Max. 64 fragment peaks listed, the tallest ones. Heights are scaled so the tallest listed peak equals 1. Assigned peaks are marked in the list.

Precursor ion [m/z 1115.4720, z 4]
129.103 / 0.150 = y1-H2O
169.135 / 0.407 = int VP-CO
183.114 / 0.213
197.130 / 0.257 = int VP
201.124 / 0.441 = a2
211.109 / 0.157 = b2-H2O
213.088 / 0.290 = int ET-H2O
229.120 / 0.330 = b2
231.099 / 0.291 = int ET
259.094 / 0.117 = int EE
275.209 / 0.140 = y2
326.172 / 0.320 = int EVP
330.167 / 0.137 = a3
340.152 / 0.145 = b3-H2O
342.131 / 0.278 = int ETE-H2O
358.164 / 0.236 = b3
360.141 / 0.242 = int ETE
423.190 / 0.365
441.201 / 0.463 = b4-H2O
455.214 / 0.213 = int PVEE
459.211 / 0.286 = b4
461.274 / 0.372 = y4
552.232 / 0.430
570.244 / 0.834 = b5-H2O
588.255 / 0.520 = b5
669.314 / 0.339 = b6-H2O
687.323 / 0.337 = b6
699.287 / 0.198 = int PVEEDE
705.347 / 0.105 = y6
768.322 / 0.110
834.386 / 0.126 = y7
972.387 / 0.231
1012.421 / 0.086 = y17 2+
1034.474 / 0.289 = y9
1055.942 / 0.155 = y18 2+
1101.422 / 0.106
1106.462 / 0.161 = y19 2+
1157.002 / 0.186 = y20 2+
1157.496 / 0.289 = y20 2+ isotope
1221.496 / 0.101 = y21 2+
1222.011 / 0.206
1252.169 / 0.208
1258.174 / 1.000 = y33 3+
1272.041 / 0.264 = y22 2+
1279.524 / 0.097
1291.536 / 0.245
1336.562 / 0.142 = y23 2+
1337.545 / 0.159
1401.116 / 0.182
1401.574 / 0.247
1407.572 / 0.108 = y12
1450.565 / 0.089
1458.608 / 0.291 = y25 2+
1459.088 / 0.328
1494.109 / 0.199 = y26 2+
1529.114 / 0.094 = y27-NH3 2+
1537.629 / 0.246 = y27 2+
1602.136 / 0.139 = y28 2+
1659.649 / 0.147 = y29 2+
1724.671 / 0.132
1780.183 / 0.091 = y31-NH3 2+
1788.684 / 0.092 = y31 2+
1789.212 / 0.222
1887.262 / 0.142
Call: EVETEVPVEEDESADEETETTSTEEEKEEDAEEEDGEKK (99%)
PTMs: none; Elemental formula: C178H276N42O91; Calculated monoisotopic mass: 4457.8260 Da; Precursor mass error: +7.4 ppm; Share of listed intensity explained: 76%; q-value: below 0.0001; Observed mass: 4457.859 Da; Residues the ladder does not order: E1-V2, P7-V8, D15-E16, T23-K27, E28-D30, A31-E32, E34-D35, G36-E37

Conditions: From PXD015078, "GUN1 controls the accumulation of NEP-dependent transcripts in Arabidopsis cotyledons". The sample material stems from Arabidopsis thaliana. Sample conditions: strain: Col-0; genotype: wild type; material: seedlings (cotyledons); treatment: lincomycin; time: 6 days after sowing; extract: soluble protein fraction. The peptides result from digestion with trypsin. Mass spectrometer used: Q Exactive.